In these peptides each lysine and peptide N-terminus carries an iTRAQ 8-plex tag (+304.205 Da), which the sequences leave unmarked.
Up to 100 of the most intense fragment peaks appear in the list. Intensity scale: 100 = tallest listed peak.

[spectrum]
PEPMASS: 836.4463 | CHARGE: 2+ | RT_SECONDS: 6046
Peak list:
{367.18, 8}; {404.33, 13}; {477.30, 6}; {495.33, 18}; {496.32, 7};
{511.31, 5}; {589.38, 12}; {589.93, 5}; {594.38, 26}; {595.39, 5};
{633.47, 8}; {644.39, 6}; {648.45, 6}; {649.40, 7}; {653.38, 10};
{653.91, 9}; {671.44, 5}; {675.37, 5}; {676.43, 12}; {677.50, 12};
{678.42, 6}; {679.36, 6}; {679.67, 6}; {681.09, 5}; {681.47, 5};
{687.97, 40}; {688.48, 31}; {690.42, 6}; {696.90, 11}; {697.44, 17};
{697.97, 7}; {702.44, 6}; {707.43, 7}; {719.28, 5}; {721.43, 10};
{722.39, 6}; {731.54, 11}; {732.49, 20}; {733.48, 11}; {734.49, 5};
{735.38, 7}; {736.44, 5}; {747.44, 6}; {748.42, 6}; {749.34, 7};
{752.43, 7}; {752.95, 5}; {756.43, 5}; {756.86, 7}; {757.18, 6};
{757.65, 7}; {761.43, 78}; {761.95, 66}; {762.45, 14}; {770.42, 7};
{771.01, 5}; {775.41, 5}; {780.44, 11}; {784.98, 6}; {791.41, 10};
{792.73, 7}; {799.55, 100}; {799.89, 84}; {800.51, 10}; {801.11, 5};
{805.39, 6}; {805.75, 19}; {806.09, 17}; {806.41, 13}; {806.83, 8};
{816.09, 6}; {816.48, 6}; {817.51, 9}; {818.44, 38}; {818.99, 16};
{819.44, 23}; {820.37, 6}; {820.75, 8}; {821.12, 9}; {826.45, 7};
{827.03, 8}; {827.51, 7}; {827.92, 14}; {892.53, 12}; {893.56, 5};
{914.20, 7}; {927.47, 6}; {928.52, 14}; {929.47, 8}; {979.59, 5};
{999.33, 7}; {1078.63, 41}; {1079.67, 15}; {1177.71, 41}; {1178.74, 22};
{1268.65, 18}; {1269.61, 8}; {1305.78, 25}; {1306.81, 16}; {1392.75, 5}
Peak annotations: 367.18 (y3 +SFN), 495.33 (y4 +Q), 594.38 (y5 +V), 780.44 (y7 +SV), 1268.65 (y12), 404.33 (b1 +V), 633.47 (b3 +TQ), 690.42 (b4 +G), 791.41 (b5 +T), 892.53 (b6 +T), 979.59 (b7 +S), 1078.63 (b8 +V), 1177.71 (b9 +V), 1305.78 (b10 +Q), 1392.75 (b11 +S), 675.37 (y6-H2O), 827.51 (p-H2O^2), 496.32 (y4 isotope), 595.39 (y5 isotope), 893.56 (b6 isotope), 1079.67 (b8 isotope), 1178.74 (b9 isotope), 1269.61 (y12 isotope), 1306.81 (b10 isotope)
ID: VTQGTTSVVQSFN, probability 99%
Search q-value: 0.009
Peptide ends: one end was not made by the enzyme
Residues the ladder does not order: T2-Q3, F12-N13

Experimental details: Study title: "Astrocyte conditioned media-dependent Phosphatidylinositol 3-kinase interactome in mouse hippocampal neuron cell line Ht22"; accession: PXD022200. Taxon: Mus musculus. Sample details: strain: Ht22; material: cells; extract: PI3K p85 immunoprecipitate; mixed channels: astrocyte conditioned media x3, cell-free media x3, blocking-peptide negative control. The digesting enzyme was trypsin. Instrument: Orbitrap Fusion, CID. MS2 resolution: low (0.5 m/z tolerance).